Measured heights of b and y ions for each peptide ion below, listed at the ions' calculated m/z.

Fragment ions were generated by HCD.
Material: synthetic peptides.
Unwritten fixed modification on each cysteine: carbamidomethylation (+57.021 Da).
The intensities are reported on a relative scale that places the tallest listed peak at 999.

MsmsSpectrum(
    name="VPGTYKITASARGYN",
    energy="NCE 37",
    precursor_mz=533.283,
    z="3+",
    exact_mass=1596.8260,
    ions={133.061: (199, "y1"), 197.128: (96, "b2"), 254.150: (10, "b3"), 296.124: (21, "y2"), 334.162: (11, "y6 2+"), 355.198: (9, "b4"), 369.680: (15, "y7 2+"), 509.247: (43, "y4"), 518.261: (24, "b5"), 540.793: (120, "y10 2+"), 545.301: (122, "b11 2+"), 580.284: (151, "y5"), 622.325: (46, "y11 2+"), 646.356: (55, "b6"), 667.316: (599, "y6"), 672.849: (32, "y12 2+"), 701.360: (261, "y13 2+"), 733.394: (15, "b14 2+"), 738.353: (601, "y7"), 749.886: (163, "y14 2+"), 839.401: (999, "y8"), 952.485: (502, "y9"), 1080.580: (123, "y10"), 1243.643: (27, "y11")}
)

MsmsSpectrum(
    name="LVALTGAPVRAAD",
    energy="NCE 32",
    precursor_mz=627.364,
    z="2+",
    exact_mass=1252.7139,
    ions={134.045: (15, "y1"), 205.082: (11, "y2"), 213.160: (859, "b2"), 284.197: (952, "b3"), 314.674: (61, "y6 2+"), 350.193: (16, "y7 2+"), 397.281: (62, "b4"), 429.227: (26, "y9 2+"), 432.220: (46, "y4"), 485.769: (6, "y10 2+"), 498.329: (47, "b5"), 525.327: (6, "b11 2+"), 531.289: (15, "y5"), 555.350: (16, "b6"), 560.846: (5, "b12 2+"), 626.387: (15, "b7"), 628.341: (643, "y6"), 699.378: (175, "y7"), 756.400: (843, "y8"), 857.448: (999, "y9"), 970.532: (287, "y10"), 978.609: (5, "b10"), 1041.569: (551, "y11"), 1140.637: (24, "y12")}
)

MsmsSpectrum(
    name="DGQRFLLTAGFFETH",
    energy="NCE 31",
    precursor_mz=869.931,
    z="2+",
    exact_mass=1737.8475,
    ions={156.077: (999, "y1"), 257.124: (599, "y2"), 301.114: (8, "b3"), 386.167: (149, "y3"), 457.215: (54, "b4"), 466.253: (13, "b8 2+"), 501.772: (16, "b9 2+"), 530.283: (81, "b10 2+"), 533.235: (144, "y4"), 603.817: (28, "b11 2+"), 604.284: (32, "b5"), 677.351: (11, "b12 2+"), 680.304: (39, "y5"), 717.368: (76, "b6"), 719.878: (8, "y12 2+"), 737.325: (94, "y6"), 741.872: (10, "b13 2+"), 783.907: (9, "y13 2+"), 792.396: (9, "b14 2+"), 808.362: (76, "y7"), 812.418: (439, "y14 2+"), 830.452: (159, "b7"), 909.410: (91, "y8"), 931.500: (86, "b8"), 1002.537: (108, "b9"), 1022.494: (48, "y9"), 1059.558: (163, "b10"), 1135.578: (16, "y10"), 1206.627: (195, "b11"), 1282.647: (19, "y11"), 1353.695: (95, "b12"), 1438.748: (9, "y12"), 1482.738: (262, "b13"), 1566.806: (34, "y13"), 1583.785: (157, "b14")}
)

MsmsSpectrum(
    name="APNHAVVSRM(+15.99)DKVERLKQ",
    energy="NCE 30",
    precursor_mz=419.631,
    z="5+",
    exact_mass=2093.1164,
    ions={147.076: (425, "y1"), 169.097: (42, "b2"), 210.603: (101, "b4 2+"), 272.682: (30, "y4 2+"), 275.171: (46, "y2"), 386.737: (68, "y6 2+"), 388.255: (23, "y3"), 420.199: (217, "b4"), 440.247: (16, "y10 3+"), 450.785: (171, "y7 2+"), 466.757: (134, "b9 2+"), 469.258: (260, "y11 3+"), 502.280: (999, "y12 3+"), 508.298: (71, "y8 2+"), 535.303: (277, "y13 3+"), 544.357: (44, "y4"), 558.982: (262, "y14 3+"), 581.816: (25, "y9 2+"), 604.668: (458, "y15 3+"), 642.683: (172, "y16 3+"), 659.867: (21, "y10 2+"), 673.399: (221, "y5"), 703.383: (111, "y11 2+"), 711.370: (25, "b13 2+"), 752.917: (124, "y12 2+"), 772.468: (115, "y6"), 802.451: (106, "y13 2+"), 837.970: (149, "y14 2+"), 900.562: (41, "y7")}
)

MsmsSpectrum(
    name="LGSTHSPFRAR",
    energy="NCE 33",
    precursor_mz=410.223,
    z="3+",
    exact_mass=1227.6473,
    ions={171.113: (111, "b2"), 175.119: (249, "y1"), 246.156: (56, "y2"), 258.145: (16, "b3"), 323.693: (48, "y5 2+"), 359.193: (10, "b4"), 367.209: (198, "y6 2+"), 435.738: (212, "y7 2+"), 486.262: (161, "y8 2+"), 527.775: (7, "b10 2+"), 529.778: (265, "y9 2+"), 558.289: (999, "y10 2+"), 646.378: (113, "y5"), 733.410: (68, "y6")}
)

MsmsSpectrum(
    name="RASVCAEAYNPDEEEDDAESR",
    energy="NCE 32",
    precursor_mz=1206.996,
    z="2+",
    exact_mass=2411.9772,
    ions={175.119: (150, "y1"), 228.146: (55, "b2"), 262.151: (554, "y2"), 391.194: (49, "y3"), 462.231: (999, "y4"), 577.258: (648, "y5"), 692.285: (156, "y6"), 774.356: (230, "b7"), 821.327: (110, "y7"), 845.393: (59, "b8"), 950.370: (158, "y8"), 1008.457: (165, "b9"), 1079.412: (601, "y9"), 1122.500: (278, "b10"), 1219.552: (42, "b11"), 1291.492: (136, "y11"), 1334.579: (570, "b12"), 1405.535: (61, "y12"), 1463.622: (83, "b13"), 1568.598: (30, "y13"), 1592.665: (62, "b14"), 1639.635: (86, "y14"), 1721.707: (46, "b15"), 1768.678: (35, "y15"), 1836.734: (214, "b16"), 1839.715: (48, "y16"), 1951.761: (210, "b17")}
)

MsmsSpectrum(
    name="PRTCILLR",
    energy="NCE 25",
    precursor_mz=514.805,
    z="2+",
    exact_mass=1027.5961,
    ions={175.119: (34, "y1"), 254.161: (8, "b2"), 288.203: (1, "y2"), 355.209: (2, "b3"), 371.207: (4, "b6 2+"), 427.749: (2, "b7 2+"), 466.279: (2, "y7 2+"), 514.371: (55, "y4"), 515.240: (999, "b4"), 628.324: (4, "b5"), 741.408: (7, "b6"), 775.449: (11, "y6"), 854.492: (20, "b7")}
)

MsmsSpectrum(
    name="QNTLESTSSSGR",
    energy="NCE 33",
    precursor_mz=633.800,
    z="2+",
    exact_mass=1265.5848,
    ions={175.119: (113, "y1"), 243.109: (157, "b2"), 319.172: (126, "y3"), 344.156: (174, "b3"), 406.204: (148, "y4"), 493.237: (219, "y5"), 594.284: (220, "y6"), 681.316: (925, "y7"), 810.359: (999, "y8"), 923.443: (386, "y9"), 1024.491: (473, "y10"), 1138.533: (101, "y11")}
)

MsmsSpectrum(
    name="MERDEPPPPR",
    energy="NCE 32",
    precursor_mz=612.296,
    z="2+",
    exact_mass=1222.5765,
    ions={175.119: (224, "y1"), 261.090: (42, "b2"), 272.172: (59, "y2"), 369.224: (125, "y3"), 379.661: (220, "b6 2+"), 417.191: (96, "b3"), 428.187: (215, "b7 2+"), 466.277: (99, "y4"), 476.713: (84, "b8 2+"), 482.254: (239, "y8 2+"), 532.218: (309, "b4"), 546.775: (45, "y9 2+"), 563.330: (999, "y5"), 661.261: (736, "b5"), 692.373: (162, "y6"), 758.314: (144, "b6"), 807.400: (87, "y7"), 855.367: (70, "b7"), 1049.472: (64, "b9")}
)

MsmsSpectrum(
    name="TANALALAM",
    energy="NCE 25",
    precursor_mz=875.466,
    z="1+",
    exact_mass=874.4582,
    ions={173.092: (11, "b2"), 221.095: (36, "y2"), 287.135: (85, "b3"), 334.180: (20, "y3"), 358.172: (397, "b4"), 405.217: (43, "y4"), 471.256: (454, "b5"), 518.301: (65, "y5"), 542.293: (999, "b6"), 589.338: (14, "y6"), 655.377: (698, "b7"), 703.381: (12, "y7"), 726.414: (573, "b8")}
)

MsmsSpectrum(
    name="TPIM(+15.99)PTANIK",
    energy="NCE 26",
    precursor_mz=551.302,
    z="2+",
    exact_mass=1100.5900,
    ions={147.113: (156, "y1"), 199.108: (192, "b2"), 260.197: (53, "y2"), 312.192: (194, "b3"), 322.192: (20, "y6 2+"), 374.240: (29, "y3"), 395.710: (51, "y7 2+"), 445.277: (24, "y4"), 452.252: (157, "y8 2+"), 459.227: (358, "b4"), 500.778: (929, "y9 2+"), 546.325: (23, "y5"), 556.280: (6, "b5"), 643.377: (999, "y6"), 657.328: (7, "b6"), 728.365: (30, "b7"), 790.413: (423, "y7"), 842.408: (122, "b8"), 903.497: (226, "y8"), 955.492: (74, "b9"), 1000.550: (20, "y9")}
)